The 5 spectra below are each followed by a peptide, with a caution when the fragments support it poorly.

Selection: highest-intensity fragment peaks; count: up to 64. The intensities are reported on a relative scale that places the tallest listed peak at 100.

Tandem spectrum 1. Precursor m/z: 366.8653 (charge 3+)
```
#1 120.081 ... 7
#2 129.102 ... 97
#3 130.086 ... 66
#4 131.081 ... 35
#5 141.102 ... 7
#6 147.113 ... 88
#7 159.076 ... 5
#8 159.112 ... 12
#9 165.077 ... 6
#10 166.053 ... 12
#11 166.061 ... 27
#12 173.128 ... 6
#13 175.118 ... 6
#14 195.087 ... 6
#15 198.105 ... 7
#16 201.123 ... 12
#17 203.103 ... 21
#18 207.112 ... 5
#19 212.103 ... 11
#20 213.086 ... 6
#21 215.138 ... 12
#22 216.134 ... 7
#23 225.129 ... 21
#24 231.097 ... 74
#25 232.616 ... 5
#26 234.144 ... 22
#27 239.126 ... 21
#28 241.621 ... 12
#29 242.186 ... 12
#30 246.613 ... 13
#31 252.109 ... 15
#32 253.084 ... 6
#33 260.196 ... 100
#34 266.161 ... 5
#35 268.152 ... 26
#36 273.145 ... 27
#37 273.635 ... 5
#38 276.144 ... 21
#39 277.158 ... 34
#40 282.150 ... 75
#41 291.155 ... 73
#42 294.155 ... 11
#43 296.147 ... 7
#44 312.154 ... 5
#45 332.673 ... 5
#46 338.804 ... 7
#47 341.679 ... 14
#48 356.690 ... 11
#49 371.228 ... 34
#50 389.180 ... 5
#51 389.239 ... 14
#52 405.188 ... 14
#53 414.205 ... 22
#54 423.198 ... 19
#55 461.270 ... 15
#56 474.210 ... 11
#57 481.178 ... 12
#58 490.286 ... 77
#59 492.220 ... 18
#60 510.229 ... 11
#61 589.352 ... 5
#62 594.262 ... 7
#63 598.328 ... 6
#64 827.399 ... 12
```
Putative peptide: (fo)-HKESVTEIK
Conf.: probable, 90%
Formula: C47H79N13O17 | Monoisotopic mass: 1097.5717 Da | Mass error: +2.2 ppm | Share of listed intensity explained: 48% | Cleavages seen: 8 of 8 | From protein: Phosphatidylethanolamine N-methyltransferase (CHO2, P05374) | Measured neutral mass: 1097.574 Da | Order taken from the database: none
Annotation:
m/z 129.102: y1-H2O
m/z 130.086: y1-NH3
m/z 147.113: y1
m/z 166.061: b1
m/z 212.103: b3^2
m/z 242.186: y2-H2O
m/z 246.613: b4-H2O^2
m/z 260.196: y2
m/z 266.161: a2
m/z 276.144: b2-H2O
m/z 294.155: b2
m/z 296.147: b5-H2O^2
m/z 371.228: y3-H2O
m/z 389.239: y3
m/z 405.188: b3-H2O
m/z 423.198: b3
m/z 490.286: y4
m/z 492.220: b4-H2O
m/z 510.229: b4
m/z 589.352: y5

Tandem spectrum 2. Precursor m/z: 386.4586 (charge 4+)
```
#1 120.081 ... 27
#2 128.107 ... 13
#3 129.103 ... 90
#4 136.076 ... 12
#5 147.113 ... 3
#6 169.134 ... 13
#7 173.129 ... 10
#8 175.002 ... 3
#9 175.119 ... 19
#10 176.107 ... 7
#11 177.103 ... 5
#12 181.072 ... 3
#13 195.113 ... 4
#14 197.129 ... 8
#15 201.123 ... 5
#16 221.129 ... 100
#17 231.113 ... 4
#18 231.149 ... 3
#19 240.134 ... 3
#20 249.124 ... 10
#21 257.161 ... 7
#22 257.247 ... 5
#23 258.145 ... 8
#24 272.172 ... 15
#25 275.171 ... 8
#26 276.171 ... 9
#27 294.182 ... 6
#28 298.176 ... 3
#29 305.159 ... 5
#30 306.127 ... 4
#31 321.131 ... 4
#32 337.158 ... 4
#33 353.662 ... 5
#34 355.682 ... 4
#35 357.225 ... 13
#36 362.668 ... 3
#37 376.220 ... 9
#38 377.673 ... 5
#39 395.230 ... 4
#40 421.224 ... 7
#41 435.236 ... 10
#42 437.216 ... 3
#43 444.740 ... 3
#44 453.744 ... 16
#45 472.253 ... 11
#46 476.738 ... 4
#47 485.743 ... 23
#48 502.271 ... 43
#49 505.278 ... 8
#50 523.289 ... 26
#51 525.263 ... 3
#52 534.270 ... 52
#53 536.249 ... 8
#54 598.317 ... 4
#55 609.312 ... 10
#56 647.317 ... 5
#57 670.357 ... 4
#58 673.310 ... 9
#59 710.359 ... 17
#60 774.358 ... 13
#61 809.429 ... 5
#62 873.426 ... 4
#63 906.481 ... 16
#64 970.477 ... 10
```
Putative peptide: VTFKPPVTHDM(ox)VR
Conf.: confident, 99%
Formula: C69H111N19O19S | Monoisotopic mass: 1541.8024 Da | Mass error: +1.9 ppm | Share of listed intensity explained: 48% | Cleavages seen: 10 of 12 | From protein: Phosphatidylethanolamine N-methyltransferase (CHO2, P05374) | Measured neutral mass: 1541.805 Da | Order taken from the database: V1-T2, M11-V12
Annotation:
m/z 120.081: imm(F)
m/z 173.129: a2
m/z 175.119: y1
m/z 201.123: b2
m/z 257.161: y2-NH3
m/z 294.182: internal PPV
m/z 298.176: internal PVT
m/z 305.159: y5-CH4SO^2
m/z 337.158: y5^2
m/z 357.225: y3-CH4SO
m/z 395.230: internal PPVT
m/z 421.224: y3
m/z 435.236: internal PVTH
m/z 437.216: y7^2
m/z 453.744: y8-CH4SO^2
m/z 472.253: y4-CH4SO
m/z 476.738: y8-H2O^2
m/z 485.743: y8^2
m/z 502.271: y9-CH4SO^2
m/z 525.263: y9-H2O^2
m/z 534.270: y9^2
m/z 536.249: y4
m/z 598.317: y10^2
m/z 609.312: y5-CH4SO
m/z 647.317: internal PPVTHD
m/z 673.310: y5
m/z 710.359: y6-CH4SO
m/z 774.358: y6
m/z 809.429: y7-CH4SO
m/z 873.426: y7
m/z 906.481: y8-CH4SO
m/z 970.477: y8

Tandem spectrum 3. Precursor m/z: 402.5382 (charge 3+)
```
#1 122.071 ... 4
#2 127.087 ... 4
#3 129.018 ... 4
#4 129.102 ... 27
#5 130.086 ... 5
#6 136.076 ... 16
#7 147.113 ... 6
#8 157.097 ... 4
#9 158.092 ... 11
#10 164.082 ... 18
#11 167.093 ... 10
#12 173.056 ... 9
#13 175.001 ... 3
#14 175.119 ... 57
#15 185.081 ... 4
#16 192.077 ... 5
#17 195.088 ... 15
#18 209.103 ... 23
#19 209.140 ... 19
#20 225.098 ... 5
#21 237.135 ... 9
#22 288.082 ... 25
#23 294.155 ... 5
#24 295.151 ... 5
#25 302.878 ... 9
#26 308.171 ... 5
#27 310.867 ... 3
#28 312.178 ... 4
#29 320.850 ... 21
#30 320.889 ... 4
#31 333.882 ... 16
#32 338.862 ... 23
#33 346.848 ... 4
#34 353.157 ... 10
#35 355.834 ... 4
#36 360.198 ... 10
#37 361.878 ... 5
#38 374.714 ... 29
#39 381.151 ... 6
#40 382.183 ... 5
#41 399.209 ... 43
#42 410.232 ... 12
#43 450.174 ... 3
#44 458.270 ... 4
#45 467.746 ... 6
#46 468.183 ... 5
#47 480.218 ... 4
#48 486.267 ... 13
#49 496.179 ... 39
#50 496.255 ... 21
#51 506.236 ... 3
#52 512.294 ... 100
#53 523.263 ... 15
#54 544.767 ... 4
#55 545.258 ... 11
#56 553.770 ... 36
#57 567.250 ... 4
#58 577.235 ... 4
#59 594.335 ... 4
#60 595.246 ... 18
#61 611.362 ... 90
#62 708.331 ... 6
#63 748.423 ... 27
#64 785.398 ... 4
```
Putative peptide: VN(deam)GDAHVISHR
Conf.: confident, 99%
Formula: C50H80N18O17 | Monoisotopic mass: 1204.5949 Da | Mass error: -1.7 ppm | Share of listed intensity explained: 64% | Cleavages seen: 10 of 10 | From protein: Phosphatidylethanolamine N-methyltransferase (CHO2, P05374) | Measured neutral mass: 1204.593 Da | Order taken from the database: none
Annotation:
m/z 158.092: y1-NH3
m/z 173.056: internal N(deam)G
m/z 175.119: y1
m/z 209.103: internal AH
m/z 209.140: internal HV-CO
m/z 225.098: internal SH
m/z 237.135: internal HV
m/z 288.082: internal N(deam)GD
m/z 295.151: y2-NH3
m/z 308.171: internal AHV
m/z 312.178: y2
m/z 374.714: y6^2
m/z 381.151: internal GDAH
m/z 382.183: y3-NH3
m/z 399.209: y3
m/z 410.232: y7^2
m/z 467.746: y8^2
m/z 496.255: y9^2
m/z 512.294: y4
m/z 544.767: y10-H2O^2
m/z 545.258: y10-NH3^2
m/z 553.770: y10^2
m/z 567.250: a6
m/z 577.235: b6-H2O
m/z 594.335: y5-NH3
m/z 595.246: b6
m/z 611.362: y5
m/z 748.423: y6

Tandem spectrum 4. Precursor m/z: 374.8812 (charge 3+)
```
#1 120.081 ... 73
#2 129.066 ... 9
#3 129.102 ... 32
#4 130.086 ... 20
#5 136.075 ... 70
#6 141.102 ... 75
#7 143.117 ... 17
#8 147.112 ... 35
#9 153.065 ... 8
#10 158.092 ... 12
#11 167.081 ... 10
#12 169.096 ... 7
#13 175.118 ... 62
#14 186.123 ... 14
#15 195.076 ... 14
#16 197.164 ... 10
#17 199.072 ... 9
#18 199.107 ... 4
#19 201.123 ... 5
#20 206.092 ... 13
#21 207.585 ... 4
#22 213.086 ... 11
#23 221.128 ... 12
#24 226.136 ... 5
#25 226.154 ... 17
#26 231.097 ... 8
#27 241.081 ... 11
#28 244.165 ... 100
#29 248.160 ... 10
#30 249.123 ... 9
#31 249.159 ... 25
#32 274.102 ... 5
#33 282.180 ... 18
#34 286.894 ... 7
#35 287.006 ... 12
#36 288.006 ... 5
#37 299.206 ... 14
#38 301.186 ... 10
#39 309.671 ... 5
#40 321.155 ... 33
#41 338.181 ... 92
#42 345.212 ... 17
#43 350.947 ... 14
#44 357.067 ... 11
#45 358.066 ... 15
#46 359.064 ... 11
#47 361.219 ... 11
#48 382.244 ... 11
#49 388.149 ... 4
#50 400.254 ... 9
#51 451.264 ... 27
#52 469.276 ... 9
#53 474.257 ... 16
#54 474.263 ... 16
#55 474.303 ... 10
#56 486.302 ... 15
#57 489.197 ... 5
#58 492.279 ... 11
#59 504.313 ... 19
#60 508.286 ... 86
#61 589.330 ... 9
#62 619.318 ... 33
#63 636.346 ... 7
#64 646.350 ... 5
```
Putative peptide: (cam)-KLTSQGIYR
Conf.: possible, 50%
Runners-up: K(cam)LTSQGIYR [possible, 40%]
These differ only in where the modification sits.
From protein: Phosphatidylethanolamine N-methyltransferase (CHO2, P05374) | Measured neutral mass: 1121.622 Da
Annotation for the leading candidate:
m/z 136.075: imm(Y)
m/z 141.102: b2-H2O^2
m/z 158.092: y1-NH3
m/z 175.118: y1
m/z 186.123: b1
m/z 226.136: y3^2
m/z 282.180: b2-NH3
m/z 299.206: b2
m/z 321.155: y2-NH3
m/z 338.181: y2
m/z 382.244: b3-H2O
m/z 400.254: b3
m/z 451.264: y3
m/z 469.276: b4-H2O
m/z 508.286: y4
m/z 619.318: y5-NH3
m/z 636.346: y5

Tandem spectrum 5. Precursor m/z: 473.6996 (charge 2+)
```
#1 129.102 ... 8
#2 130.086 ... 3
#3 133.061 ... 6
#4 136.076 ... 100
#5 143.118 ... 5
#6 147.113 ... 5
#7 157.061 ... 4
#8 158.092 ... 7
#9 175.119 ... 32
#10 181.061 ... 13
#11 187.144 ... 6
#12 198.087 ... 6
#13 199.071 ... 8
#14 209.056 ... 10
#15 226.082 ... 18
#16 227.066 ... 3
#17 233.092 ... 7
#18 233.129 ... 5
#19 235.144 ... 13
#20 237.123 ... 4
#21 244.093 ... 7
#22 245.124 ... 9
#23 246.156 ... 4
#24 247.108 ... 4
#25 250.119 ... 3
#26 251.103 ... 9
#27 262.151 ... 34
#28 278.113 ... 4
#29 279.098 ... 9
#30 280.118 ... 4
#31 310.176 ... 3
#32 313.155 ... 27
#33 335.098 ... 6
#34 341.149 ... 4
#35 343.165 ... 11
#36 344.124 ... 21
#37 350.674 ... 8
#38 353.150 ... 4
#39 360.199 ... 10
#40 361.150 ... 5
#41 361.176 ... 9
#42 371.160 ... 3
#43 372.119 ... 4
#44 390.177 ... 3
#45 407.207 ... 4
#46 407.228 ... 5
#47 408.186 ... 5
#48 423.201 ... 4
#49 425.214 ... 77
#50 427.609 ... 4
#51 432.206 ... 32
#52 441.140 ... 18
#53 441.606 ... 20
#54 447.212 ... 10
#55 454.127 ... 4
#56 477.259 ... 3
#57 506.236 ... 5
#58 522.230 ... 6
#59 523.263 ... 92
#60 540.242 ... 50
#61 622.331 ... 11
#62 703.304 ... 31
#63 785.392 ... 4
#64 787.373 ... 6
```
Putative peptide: ENYDYSR
Conf.: confident, 99%
Formula: C40H55N11O16 | Monoisotopic mass: 945.3828 Da | Mass error: +1.9 ppm | Share of listed intensity explained: 48% | Cleavages seen: 5 of 6 | From protein: Phosphatidylethanolamine N-methyltransferase (CHO2, P05374) | Measured neutral mass: 945.385 Da | Order taken from the database: E1-N2
Annotation:
m/z 136.076: imm(Y)
m/z 158.092: y1-NH3
m/z 175.119: y1
m/z 226.082: b2-H2O
m/z 227.066: b2-NH3
m/z 233.092: internal YS-H2O
m/z 244.093: b2
m/z 245.124: y2-NH3
m/z 250.119: internal NY-CO
m/z 251.103: internal YS
m/z 262.151: y2
m/z 278.113: internal NY
m/z 279.098: internal YD
m/z 407.207: y3-H2O
m/z 408.186: y3-NH3
m/z 425.214: y3
m/z 522.230: y4-H2O
m/z 540.242: y4
m/z 703.304: y5

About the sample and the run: The biological source of the sample is Saccharomyces cerevisiae. The study compares the two isoforms of the yeast oligosaccharyltransferase complex, containing either Ost3p or Ost6p, purified from engineered strains that express only one isoform. Mass spectrometry of the purified complexes measured glycosylation site occupancy (after EndoH treatment) and site-specific glycan profiles on the complex glycoproteins Stt3p, Wbp1p and Ost1p. Kinetic assays with synthetic peptides and lipid-linked oligosaccharides were done separately by UPLC. Immunopurified OST complexes (Ost4-1D4 tag) digested by FASP with trypsin; for site occupancy, peptides deglycosylated with EndoH; C18 ZipTip desalting; nanoLC C18 on Q Exactive, HCD data-dependent MS/MS (400–2000 m/z for occupancy, 800–2000 m/z for glycoprofiling). Protein digestion was performed with trypsin. Tandem mass spectra were obtained on Q Exactive by means of HCD fragmentation.